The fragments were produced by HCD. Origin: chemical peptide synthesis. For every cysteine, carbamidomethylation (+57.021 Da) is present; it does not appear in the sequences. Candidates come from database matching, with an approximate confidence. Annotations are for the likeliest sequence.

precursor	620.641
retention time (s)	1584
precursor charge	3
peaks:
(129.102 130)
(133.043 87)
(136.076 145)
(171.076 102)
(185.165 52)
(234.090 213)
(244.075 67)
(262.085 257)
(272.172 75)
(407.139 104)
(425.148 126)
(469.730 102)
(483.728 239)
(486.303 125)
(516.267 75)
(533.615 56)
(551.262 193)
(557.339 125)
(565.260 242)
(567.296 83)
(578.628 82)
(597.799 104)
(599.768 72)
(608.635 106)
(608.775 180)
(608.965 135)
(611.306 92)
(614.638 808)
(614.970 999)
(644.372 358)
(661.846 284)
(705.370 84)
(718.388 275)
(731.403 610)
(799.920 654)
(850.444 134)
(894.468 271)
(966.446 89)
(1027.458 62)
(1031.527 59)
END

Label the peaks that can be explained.
a1	133.043
immonium Y	136.076
a2	234.090
b2-H2O	244.075
b2	262.085
y2	272.172
b3-H2O	407.139
b3	425.148
b7²⁺	483.728
y4	486.303
y9²⁺	516.267
y13³⁺	533.615
y5	557.339
b8²⁺	565.260
y14³⁺	567.296
y10²⁺	597.799
b9-H2O²⁺	599.768
b9²⁺	608.775
precursor-H2O³⁺	614.638
precursor-NH3³⁺	614.970
y6	644.372
y11²⁺	661.846
y12²⁺	718.388
y7	731.403
y13²⁺	799.920
y14²⁺	850.444
y8	894.468
b7	966.446
y9	1031.527

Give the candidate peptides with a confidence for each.
CTYIKYHYSSATIPR
P(correct): 0.99